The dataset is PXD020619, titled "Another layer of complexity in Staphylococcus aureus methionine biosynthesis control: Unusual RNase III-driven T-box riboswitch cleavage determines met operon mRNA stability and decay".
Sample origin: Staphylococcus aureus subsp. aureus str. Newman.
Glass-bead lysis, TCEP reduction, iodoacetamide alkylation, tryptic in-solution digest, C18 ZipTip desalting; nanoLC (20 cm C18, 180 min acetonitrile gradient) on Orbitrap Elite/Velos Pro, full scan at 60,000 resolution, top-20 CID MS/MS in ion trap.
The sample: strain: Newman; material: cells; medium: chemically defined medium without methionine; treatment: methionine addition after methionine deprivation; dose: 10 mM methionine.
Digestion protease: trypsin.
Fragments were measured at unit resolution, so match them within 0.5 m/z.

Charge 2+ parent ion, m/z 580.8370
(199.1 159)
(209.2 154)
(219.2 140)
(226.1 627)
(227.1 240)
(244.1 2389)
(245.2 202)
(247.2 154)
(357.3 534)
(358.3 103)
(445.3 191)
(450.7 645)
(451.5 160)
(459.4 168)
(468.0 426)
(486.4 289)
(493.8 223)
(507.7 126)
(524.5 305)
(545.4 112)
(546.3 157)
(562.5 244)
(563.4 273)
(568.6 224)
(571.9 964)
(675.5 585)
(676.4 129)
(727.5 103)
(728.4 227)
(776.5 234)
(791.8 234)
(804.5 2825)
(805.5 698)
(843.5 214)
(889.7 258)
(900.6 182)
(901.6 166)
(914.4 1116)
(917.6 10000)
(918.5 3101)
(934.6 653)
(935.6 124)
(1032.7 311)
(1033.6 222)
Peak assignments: y2 (244.1), y3 (357.3), y4 (486.4), y7 (934.6), y7++ (468.0), y8++ (524.5), b4 (546.3), b5 (675.5), b6 (804.5), b7 (917.6), a6 (776.5), parent-H2O++ (571.9), y3 13C (358.3), b5 13C (676.4), b6 13C (805.5), b7 13C (918.5), y7 13C (935.6)
Plausible peptides:
- LIYREEIPK - firm
Modified residues: none; Error: -0.6 ppm; Intensity explained: 77%; Cleavages seen: 6 of 8; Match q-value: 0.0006; Order not fixed by the main ion series: Y3-R4, P8-K9